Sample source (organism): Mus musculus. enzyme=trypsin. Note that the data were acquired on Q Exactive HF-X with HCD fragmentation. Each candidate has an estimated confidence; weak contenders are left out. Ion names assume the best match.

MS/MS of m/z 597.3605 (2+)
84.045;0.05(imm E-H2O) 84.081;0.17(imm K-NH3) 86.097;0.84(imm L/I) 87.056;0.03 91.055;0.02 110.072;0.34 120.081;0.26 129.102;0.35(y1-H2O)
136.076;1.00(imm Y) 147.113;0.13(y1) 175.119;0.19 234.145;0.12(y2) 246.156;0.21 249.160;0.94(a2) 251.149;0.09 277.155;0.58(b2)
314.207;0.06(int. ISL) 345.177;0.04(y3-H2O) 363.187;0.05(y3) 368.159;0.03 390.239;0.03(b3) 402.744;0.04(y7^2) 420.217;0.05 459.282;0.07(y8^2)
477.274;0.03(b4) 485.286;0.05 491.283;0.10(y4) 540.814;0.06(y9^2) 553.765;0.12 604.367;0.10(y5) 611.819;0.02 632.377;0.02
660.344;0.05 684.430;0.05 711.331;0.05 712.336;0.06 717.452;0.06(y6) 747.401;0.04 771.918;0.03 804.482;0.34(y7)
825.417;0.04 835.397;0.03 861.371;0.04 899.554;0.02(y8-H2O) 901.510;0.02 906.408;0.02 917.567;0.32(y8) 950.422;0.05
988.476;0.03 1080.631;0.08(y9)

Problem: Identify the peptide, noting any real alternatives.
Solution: IYISLLKESK (prob. 0.99)

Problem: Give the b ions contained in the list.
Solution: b2, b3 and b4.